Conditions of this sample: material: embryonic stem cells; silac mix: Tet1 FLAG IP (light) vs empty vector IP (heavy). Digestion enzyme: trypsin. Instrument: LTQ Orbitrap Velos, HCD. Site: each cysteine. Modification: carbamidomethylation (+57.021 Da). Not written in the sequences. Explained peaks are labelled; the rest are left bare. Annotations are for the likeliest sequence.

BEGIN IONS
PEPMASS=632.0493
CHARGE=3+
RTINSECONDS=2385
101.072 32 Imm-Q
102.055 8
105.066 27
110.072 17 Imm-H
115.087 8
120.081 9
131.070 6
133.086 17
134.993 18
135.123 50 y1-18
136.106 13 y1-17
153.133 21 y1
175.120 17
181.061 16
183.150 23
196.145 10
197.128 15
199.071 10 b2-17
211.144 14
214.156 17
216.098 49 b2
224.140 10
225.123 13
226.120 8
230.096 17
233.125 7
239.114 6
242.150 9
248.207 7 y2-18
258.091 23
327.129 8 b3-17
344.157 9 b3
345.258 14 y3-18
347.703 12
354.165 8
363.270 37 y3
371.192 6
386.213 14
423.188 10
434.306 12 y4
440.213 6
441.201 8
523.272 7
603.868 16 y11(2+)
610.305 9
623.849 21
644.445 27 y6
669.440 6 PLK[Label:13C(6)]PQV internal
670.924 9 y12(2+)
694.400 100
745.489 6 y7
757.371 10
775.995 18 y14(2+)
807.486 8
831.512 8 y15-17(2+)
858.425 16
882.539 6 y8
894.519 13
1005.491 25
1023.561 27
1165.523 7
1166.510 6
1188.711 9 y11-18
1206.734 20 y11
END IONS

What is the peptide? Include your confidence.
{"SQQPLK[Label:13C(6)]PQVHTPIAPIK[Label:13C(6)]": 0.99}

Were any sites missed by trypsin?
The peptide contains none.